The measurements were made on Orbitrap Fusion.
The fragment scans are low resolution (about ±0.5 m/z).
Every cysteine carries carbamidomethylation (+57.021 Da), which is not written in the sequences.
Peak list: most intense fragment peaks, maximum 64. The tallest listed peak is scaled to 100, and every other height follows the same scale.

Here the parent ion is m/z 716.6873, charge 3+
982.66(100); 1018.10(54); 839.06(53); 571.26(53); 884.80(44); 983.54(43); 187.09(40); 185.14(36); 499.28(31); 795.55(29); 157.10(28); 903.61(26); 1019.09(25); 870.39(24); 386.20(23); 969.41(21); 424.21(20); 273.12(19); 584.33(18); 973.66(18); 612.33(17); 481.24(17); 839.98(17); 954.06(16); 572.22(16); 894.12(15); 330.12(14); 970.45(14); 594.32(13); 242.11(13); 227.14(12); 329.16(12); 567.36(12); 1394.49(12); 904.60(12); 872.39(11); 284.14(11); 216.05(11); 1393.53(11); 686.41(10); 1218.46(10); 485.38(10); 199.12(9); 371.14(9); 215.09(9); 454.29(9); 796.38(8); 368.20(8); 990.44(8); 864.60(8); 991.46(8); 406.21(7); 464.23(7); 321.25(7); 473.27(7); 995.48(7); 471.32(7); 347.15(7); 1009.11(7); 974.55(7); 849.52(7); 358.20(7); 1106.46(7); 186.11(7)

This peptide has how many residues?
Length: 20 residues.

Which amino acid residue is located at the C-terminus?
It is arginine (R).

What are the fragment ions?
424.21 y4 | 571.26 y5 +F | 686.41 y6 +D | 872.39 y8 +GE | 969.41 y9 +P | 485.38 y9^2+ | 1393.53 y12 +R(+10.01)EE | 795.55 y14^2+ +PV | 839.06 y15^2+ +S | 903.61 y16^2+ +E | 954.06 y17^2+ +T | 1018.10 y19^2+ +AG | 242.11 b3 +LAG | 406.21 y4-18 | 1009.11 y19-18^2+ | 454.29 b5-18 | 157.10 a2 | 185.14 y1 or b2 | 973.66 b19-18^2+ or y18-18^2+ | 982.66 y18^2+ or b19^2+ | 572.22 y5 iso1 | 970.45 y9 iso1

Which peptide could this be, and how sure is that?
LAGTESPVR(+10.01)EEPGEDFPAAR(+10.01) (99%)